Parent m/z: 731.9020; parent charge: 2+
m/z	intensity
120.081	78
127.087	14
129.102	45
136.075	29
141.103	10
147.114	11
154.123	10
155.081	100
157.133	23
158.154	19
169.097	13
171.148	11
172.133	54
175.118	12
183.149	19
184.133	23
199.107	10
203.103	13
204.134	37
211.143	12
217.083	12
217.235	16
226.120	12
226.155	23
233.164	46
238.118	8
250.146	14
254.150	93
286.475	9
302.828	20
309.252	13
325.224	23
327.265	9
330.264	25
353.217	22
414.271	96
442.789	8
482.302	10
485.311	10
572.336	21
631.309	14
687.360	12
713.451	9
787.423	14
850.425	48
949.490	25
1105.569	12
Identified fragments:
mz,ion
147.114,y1
204.134,y2
414.271,y4
485.311,y5
572.336,y6
687.360,y7
850.425,y8
949.490,y9
1105.569,y11
129.102,y1-H2O
233.164,a2
254.150,internal PGV
353.217,internal PGVV
120.081,immonium F
136.075,immonium Y
Leading candidate: FIPGVVYDSAPIGK 99%
Modifications: none; Formula: C70H107N15O19; Explained intensity: 50%; Bond coverage: 9 of 13; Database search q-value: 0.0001; Precursor neutral mass: 1461.789 Da; Order not shown by the fragments: F1-P3, G4-V5, P11-I12

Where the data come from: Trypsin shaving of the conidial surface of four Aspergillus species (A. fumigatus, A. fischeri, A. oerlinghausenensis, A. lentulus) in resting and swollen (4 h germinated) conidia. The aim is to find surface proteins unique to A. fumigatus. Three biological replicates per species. The sample: material: conidial surface peptides (trypsin shaving); medium: potato dextrose agar. Enzymatic digestion was performed using trypsin. Data acquired on Q Exactive HF.